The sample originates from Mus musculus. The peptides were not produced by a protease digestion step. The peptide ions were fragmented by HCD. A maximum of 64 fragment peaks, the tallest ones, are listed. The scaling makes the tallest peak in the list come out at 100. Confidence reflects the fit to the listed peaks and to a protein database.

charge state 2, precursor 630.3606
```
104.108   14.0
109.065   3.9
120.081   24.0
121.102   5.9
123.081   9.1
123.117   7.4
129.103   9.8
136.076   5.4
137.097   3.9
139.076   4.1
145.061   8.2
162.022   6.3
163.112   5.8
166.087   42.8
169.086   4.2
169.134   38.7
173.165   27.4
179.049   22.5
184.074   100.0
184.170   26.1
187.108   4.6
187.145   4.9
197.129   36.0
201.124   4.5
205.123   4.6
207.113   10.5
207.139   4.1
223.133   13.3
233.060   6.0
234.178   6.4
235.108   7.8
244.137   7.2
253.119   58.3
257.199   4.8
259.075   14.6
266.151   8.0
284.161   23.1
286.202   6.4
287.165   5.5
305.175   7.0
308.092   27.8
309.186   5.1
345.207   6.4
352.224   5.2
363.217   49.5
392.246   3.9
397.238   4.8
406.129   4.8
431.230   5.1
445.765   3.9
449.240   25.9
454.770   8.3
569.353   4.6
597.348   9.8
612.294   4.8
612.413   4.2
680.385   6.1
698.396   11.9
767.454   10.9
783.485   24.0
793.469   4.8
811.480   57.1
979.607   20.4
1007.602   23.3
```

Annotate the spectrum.
120.081 immonium F, 166.087 y1, 235.108 y2-H2O, 253.119 y2, 266.151 internal PVS-H2O, 284.161 internal PVS, 397.238 b7-H2O 2+, 431.230 y4-H2O, 445.765 b8-H2O 2+, 449.240 y4, 454.770 b8 2+, 569.353 a5, 597.348 b5, 680.385 b6-H2O, 698.396 b6, 783.485 a7, 793.469 b7-H2O, 811.480 b7, 979.607 a9, 1007.602 b9

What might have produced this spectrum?
NNRLVTLPVSF, probability 99%

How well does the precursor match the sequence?
With a calculated m/z of 630.3590, the error comes to +2.6 ppm.

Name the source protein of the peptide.
Leucine-rich repeat-containing protein 59 (Lrrc59, Q922Q8), residues 94 to 104.

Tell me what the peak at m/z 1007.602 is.
The ion observed at m/z 1007.602 is b9. It represents the first 9 residues (NNRLVTLPV), charge 1+.

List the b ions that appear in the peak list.
b5, b6, b7, b8 and b9.